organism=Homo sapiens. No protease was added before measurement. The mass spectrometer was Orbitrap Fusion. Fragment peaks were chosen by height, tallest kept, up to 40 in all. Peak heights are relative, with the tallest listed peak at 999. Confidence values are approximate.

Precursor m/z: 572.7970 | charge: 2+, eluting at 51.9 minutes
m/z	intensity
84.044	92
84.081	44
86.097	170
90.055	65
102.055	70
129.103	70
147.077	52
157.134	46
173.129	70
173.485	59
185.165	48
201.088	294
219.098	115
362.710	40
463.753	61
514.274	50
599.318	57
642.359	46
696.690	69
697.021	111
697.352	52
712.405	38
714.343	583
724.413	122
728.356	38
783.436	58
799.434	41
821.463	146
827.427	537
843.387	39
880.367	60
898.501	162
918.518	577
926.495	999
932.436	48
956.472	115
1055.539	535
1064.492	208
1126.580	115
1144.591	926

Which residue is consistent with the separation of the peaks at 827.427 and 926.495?
The two peaks differ by 99.068; this matches valine (V), residue mass 99.068.

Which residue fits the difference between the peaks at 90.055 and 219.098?
The distance between the peaks is 129.043, which fits the residue mass of glutamate (E), 129.043.

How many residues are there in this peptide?
Number of residues: 10.

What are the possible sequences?
VLDRDDLVEA, 99%

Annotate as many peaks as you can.
926.50 = b8, 1144.59 = parent, 714.34 = b6, 827.43 = b7, 1055.54 = b9, 201.09 = y2-H2O, 86.10 = L/I immonium, 898.50 = a8, 219.10 = y2, 84.04 = E-H2O immonium, 102.06 = E immonium, 90.06 = y1, 463.75 = b8++, 599.32 = b5, 185.17 = a2, 932.44 = y8, 799.43 = a7

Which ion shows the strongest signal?
You are looking at b8 at m/z 926.495, which corresponds to the first 8 residues (VLDRDDLV), charge 1+.

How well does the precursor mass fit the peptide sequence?
Theoretical m/z 572.7959; mass error +2.0 ppm.

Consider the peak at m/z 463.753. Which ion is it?
Identity of m/z 463.753: b8++ - the first 8 residues (VLDRDDLV), charge 2+.